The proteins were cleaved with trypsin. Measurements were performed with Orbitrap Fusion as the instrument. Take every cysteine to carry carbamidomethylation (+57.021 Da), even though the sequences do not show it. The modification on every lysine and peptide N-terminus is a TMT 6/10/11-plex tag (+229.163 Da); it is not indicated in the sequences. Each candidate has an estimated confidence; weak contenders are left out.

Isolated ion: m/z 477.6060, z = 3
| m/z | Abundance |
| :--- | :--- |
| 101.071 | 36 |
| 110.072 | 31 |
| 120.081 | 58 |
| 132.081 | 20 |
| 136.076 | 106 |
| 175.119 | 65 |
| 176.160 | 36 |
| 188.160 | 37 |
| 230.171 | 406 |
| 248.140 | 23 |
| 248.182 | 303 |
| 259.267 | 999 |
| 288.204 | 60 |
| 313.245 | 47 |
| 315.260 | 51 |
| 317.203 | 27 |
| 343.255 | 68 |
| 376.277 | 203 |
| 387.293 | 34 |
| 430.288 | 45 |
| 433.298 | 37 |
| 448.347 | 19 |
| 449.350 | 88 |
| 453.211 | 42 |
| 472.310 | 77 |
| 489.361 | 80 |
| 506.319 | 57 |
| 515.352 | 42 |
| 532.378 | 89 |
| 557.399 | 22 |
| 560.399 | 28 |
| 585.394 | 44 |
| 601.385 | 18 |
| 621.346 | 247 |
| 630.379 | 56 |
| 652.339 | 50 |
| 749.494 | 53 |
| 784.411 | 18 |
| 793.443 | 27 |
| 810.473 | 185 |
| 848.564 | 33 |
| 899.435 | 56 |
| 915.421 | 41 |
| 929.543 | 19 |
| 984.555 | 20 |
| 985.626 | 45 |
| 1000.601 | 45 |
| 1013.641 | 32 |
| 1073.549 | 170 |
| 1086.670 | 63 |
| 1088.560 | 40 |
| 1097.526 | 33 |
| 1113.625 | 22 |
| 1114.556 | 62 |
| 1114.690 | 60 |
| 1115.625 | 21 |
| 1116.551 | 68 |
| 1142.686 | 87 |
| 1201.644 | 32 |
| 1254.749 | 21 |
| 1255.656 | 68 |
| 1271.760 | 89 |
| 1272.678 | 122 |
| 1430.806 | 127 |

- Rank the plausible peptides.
  LYDYDRK, probability 99%

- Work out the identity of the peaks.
  136.076 is imm(Y), 230.171 is tag ion, 315.260 is a1, 343.255 is b1, 376.277 is y1, 506.319 is b2, 515.352 is y2-17, 532.378 is y2, 621.346 is b3, 630.379 is y3-17, 784.411 is b4, 793.443 is y4-17, 810.473 is y4, 899.435 is b5, 1088.560 is y6, 1430.806 is p

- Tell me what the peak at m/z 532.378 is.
  m/z 532.378: y2, the last 2 residues (RK), charge 1+.

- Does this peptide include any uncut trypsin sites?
  1, C-terminal to R6.

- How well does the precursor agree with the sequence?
  Expected m/z 477.6063; deviation -0.7 ppm.

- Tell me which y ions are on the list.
  y1, y2, y4 and y6.